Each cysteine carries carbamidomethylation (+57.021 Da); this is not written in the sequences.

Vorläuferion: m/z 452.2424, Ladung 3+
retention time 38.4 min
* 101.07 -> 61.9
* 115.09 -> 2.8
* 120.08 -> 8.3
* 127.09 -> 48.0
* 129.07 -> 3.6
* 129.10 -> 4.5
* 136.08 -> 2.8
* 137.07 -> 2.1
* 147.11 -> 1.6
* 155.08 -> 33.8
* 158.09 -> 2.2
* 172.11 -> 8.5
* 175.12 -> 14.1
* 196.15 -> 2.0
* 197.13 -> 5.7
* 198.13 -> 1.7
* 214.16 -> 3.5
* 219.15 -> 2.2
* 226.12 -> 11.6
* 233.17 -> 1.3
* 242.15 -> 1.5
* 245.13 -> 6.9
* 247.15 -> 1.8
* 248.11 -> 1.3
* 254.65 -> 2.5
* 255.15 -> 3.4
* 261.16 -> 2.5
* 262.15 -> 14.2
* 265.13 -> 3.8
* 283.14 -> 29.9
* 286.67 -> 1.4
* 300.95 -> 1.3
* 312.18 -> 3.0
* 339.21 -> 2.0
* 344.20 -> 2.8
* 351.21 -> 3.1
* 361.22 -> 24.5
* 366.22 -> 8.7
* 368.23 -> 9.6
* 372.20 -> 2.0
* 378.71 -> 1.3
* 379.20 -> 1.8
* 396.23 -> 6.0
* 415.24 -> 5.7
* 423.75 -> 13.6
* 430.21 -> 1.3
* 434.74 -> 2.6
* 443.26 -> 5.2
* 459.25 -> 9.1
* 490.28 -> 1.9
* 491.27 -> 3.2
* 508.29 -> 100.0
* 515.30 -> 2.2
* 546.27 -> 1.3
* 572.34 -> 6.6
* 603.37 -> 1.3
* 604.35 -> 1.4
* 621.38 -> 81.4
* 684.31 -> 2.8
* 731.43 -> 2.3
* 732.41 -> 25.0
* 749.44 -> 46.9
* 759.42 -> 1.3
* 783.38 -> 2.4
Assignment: KGYYDGVIFHR
Match confidence: high, 90%
Mods: none
Elemental formula: C64H91N17O16
Precursor mass error: +16.5 ppm
Matched intensity: 8%
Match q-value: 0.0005
Measured neutral mass: 1353.705 Da
Peaks accounted for:
* 101.07 -> 61.9 "unassigned"
* 115.09 -> 2.8 "unassigned"
* 120.08 -> 8.3 "imm(F)"
* 127.09 -> 48.0 "unassigned"
* 129.07 -> 3.6 "unassigned"
* 129.10 -> 4.5 "unassigned"
* 136.08 -> 2.8 "imm(Y)"
* 137.07 -> 2.1 "unassigned"
* 147.11 -> 1.6 "unassigned"
* 155.08 -> 33.8 "unassigned"
* 158.09 -> 2.2 "y1-NH3"
* 172.11 -> 8.5 "unassigned"
* 175.12 -> 14.1 "y1"
* 196.15 -> 2.0 "unassigned"
* 197.13 -> 5.7 "unassigned"
* 198.13 -> 1.7 "unassigned"
* 214.16 -> 3.5 "unassigned"
* 219.15 -> 2.2 "unassigned"
* 226.12 -> 11.6 "unassigned"
* 233.17 -> 1.3 "unassigned"
* 242.15 -> 1.5 "unassigned"
* 245.13 -> 6.9 "unassigned"
* 247.15 -> 1.8 "unassigned"
* 248.11 -> 1.3 "unassigned"
* 254.65 -> 2.5 "unassigned"
* 255.15 -> 3.4 "unassigned"
* 261.16 -> 2.5 "unassigned"
* 262.15 -> 14.2 "unassigned"
* 265.13 -> 3.8 "unassigned"
* 283.14 -> 29.9 "unassigned"
* 286.67 -> 1.4 "y4 2+"
* 300.95 -> 1.3 "unassigned"
* 312.18 -> 3.0 "y2"
* 339.21 -> 2.0 "unassigned"
* 344.20 -> 2.8 "unassigned"
* 351.21 -> 3.1 "unassigned"
* 361.22 -> 24.5 "unassigned"
* 366.22 -> 8.7 "unassigned"
* 368.23 -> 9.6 "unassigned"
* 372.20 -> 2.0 "unassigned"
* 378.71 -> 1.3 "unassigned"
* 379.20 -> 1.8 "unassigned"
* 396.23 -> 6.0 "unassigned"
* 415.24 -> 5.7 "unassigned"
* 423.75 -> 13.6 "unassigned"
* 430.21 -> 1.3 "unassigned"
* 434.74 -> 2.6 "unassigned"
* 443.26 -> 5.2 "unassigned"
* 459.25 -> 9.1 "y3"
* 490.28 -> 1.9 "unassigned"
* 491.27 -> 3.2 "unassigned"
* 508.29 -> 100.0 "unassigned"
* 515.30 -> 2.2 "unassigned"
* 546.27 -> 1.3 "unassigned"
* 572.34 -> 6.6 "y4"
* 603.37 -> 1.3 "unassigned"
* 604.35 -> 1.4 "unassigned"
* 621.38 -> 81.4 "unassigned"
* 684.31 -> 2.8 "b6"
* 731.43 -> 2.3 "unassigned"
* 732.41 -> 25.0 "unassigned"
* 749.44 -> 46.9 "unassigned"
* 759.42 -> 1.3 "unassigned"
* 783.38 -> 2.4 "b7"
Apparently also in the isolation window: GPQIFVSR/2 at m/z 452.26, with b2 155.08, y2 262.15, b3 283.14, y3 361.22, b4 396.23, y4 508.29, y5 621.38, y6 749.44

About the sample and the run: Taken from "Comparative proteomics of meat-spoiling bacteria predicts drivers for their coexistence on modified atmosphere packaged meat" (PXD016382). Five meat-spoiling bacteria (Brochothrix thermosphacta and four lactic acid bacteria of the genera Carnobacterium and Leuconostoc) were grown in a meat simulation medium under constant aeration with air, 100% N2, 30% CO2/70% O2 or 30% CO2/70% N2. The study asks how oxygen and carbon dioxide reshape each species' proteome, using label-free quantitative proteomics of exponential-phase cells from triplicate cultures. Sample details: material: bacterial cells; medium: meat simulation medium; time: exponential growth phase. The protease here was trypsin. Instrument: Q Exactive HF-X; fragmentation: HCD.